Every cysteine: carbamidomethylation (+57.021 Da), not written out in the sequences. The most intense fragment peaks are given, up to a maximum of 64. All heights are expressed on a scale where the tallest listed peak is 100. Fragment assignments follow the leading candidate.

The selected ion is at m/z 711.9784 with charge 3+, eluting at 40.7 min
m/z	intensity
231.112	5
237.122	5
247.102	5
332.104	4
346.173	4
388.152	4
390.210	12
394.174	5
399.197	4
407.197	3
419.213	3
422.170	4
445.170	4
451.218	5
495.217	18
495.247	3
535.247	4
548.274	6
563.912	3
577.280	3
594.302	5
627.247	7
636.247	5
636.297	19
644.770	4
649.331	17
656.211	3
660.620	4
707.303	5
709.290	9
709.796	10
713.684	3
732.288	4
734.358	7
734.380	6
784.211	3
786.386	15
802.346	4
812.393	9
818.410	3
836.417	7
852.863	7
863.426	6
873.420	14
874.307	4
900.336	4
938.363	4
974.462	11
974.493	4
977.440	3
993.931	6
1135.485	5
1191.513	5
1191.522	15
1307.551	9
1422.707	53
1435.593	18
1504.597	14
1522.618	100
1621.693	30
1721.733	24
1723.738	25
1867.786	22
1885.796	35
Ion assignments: y14 1522.618 | y17 1885.796 | y15 1621.693 | y17-H2O 1867.786 | b4-H2O 495.217 | y13 1435.593 | y6 649.331 | y11 1191.522 | y7 786.386 | y8 873.420 | y14-H2O 1504.597 | y3 390.210 | y9 974.462 | y13-NH3(2+) 709.796 | y13-H2O(2+) 709.290 | y16-H2O(2+) 852.863 | y18(2+) 993.931 | y5 548.274 | b3-H2O 394.174 | int YTVS 451.218 | b2-H2O 231.112 | b5-H2O 594.302 | y15-H2O(2+) 802.346 | y12-H2O(2+) 644.770
Peptide: FTYTVSEDGCTSHTGTWGK
ID confidence: 0.99
Mods: only the fixed ones | Molecular formula: C92H132N24O33S | Theoretical neutral mass: 2132.9109 Da | Explained intensity: 58% | Measured neutral mass: 2132.913 Da | Residues whose order the peaks leave open: Y3-T4, E7-D8, G9-C10, G15-T16, W17-K19

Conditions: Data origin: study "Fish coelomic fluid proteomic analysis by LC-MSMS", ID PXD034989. enzyme=trypsin. Instrument for these spectra: timsTOF Pro.